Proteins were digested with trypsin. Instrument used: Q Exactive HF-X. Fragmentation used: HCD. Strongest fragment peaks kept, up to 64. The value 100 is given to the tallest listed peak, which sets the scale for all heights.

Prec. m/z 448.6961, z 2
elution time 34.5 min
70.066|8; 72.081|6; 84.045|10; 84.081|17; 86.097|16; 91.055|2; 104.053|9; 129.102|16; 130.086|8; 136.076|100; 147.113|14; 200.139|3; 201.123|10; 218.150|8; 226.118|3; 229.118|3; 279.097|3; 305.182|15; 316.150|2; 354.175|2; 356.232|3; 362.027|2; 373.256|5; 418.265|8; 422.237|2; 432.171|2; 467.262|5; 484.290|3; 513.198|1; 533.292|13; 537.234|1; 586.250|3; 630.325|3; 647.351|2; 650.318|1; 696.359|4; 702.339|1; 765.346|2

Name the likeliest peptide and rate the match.
MDLGECTK
Confidence: 99%
Close rivals: none found

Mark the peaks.
84.045 imm. E-H2O, 84.081 imm. K-NH3, 86.097 imm. L/I, 104.053 imm. M, 129.102 y1-H2O, 130.086 y1-NH3, 147.113 y1, 537.234 y5, 650.318 y6, 765.346 y7

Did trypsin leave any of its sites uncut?
Count: 0.